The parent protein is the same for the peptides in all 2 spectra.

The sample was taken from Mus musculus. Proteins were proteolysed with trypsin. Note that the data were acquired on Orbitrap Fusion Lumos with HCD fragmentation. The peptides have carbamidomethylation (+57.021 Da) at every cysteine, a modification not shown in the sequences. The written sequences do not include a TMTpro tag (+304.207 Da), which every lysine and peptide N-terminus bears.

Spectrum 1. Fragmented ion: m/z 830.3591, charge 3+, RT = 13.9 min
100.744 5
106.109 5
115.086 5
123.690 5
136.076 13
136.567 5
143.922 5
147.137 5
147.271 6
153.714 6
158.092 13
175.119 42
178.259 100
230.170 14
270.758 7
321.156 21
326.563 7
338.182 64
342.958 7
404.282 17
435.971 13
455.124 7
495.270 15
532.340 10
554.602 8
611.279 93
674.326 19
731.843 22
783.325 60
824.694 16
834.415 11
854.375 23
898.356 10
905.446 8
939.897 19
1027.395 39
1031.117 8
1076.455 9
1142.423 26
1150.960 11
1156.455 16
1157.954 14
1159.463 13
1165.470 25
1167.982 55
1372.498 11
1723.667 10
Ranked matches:
  VQGREDENDDEDGDSGEYR - almost certain
Assigned peaks: 136.076 = immonium Y; 158.092 = y1-NH3; 175.119 = y1; 321.156 = y2-NH3; 338.182 = y2; 404.282 = b1; 495.270 = b6^2; 532.340 = b2; 611.279 = y5; 674.326 = b9^2; 731.843 = b10^2; 783.325 = y7; 898.356 = y8; 939.897 = b14^2; 1027.395 = y9; 1076.455 = b17^2; 1142.423 = y10

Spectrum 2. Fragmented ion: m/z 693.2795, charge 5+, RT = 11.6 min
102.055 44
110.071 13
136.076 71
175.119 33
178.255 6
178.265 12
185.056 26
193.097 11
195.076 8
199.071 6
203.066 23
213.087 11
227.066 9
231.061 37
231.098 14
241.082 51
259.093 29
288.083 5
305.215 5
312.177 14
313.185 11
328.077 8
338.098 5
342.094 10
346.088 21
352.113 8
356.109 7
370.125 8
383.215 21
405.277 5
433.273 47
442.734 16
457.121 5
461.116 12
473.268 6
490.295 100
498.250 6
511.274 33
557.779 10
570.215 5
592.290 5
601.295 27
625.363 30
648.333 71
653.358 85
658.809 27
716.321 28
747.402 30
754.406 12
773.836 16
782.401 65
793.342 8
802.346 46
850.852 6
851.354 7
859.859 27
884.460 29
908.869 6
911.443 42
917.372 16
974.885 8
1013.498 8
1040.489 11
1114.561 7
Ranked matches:
  QGYEEEEDDDDDDGDDDSTEHVHQAHR - almost certain
Assigned peaks: 102.055 = immonium E; 110.071 = immonium H; 136.076 = immonium Y; 175.119 = y1; 185.056 = int DS-H2O; 203.066 = int DS; 213.087 = int TE-H2O; 231.061 = int DD; 231.098 = int TE; 241.082 = int EE-H2O; 259.093 = int EE; 288.083 = int DDG; 305.215 = tag ion; 312.177 = y2; 346.088 = int DDD; 383.215 = y3; 405.277 = a1; 433.273 = b1; 442.734 = y7^2; 461.116 = int DDDD; 473.268 = b2-NH3; 490.295 = b2; 498.250 = y8-H2O^2; 511.274 = y4; 557.779 = y9^2; 592.290 = y10-H2O^2; 601.295 = y10^2; 625.363 = a3; 648.333 = y5; 653.358 = b3; 658.809 = y11^2; 716.321 = y12^2; 747.402 = y6; 754.406 = a4; 773.836 = y13^2; 782.401 = b4; 793.342 = y14-H2O^2; 802.346 = y14^2; 850.852 = y15-H2O^2; 851.354 = y15-NH3^2; 859.859 = y15^2; 884.460 = y7; 911.443 = b5; 917.372 = y16^2; 974.885 = y17^2; 1013.498 = y8; 1040.489 = b6

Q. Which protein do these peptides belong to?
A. Histidine-rich calcium-binding protein (Hrc, Q9WVE4).

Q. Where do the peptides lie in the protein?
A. VQGREDENDDEDGDSGEYR (258-276), QGYEEEEDDDDDDGDDDSTEHVHQAHR (337-363).

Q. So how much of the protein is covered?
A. covered=46; length=738 residues; coverage=6%